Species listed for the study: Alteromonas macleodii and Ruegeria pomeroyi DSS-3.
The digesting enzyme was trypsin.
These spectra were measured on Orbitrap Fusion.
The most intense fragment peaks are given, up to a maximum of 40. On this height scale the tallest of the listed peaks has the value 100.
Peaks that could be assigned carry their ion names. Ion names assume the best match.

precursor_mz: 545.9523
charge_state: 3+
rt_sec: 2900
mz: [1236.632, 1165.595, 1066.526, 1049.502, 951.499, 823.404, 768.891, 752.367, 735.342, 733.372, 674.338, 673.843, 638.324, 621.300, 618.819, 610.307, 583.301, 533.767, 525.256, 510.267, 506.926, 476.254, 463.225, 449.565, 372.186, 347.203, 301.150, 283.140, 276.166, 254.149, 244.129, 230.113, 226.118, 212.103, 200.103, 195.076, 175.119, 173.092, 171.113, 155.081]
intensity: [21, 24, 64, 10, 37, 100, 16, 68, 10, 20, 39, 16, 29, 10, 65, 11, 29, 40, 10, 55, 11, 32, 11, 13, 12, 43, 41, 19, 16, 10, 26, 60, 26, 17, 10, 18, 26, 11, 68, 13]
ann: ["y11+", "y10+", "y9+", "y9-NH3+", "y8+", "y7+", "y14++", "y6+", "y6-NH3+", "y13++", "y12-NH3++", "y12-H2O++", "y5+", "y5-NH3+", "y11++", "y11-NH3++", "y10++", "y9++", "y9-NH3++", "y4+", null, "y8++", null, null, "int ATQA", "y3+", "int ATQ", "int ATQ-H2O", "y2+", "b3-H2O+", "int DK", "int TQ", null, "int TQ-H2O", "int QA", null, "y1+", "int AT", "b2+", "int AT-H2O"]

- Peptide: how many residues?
  Length: 15 residues.

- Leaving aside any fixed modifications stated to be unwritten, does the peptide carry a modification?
  Nope.

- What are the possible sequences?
  VATQAVDKANQYATR
Probability: 0.99
Other contenders: nothing close

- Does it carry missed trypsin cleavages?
  1 (after K8).

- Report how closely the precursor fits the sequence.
  Since the calculated m/z is 545.9532, the error works out to -1.6 ppm.

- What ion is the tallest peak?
  m/z 823.404 is due to y7+, that is, the last 7 residues (ANQYATR), charge 1+.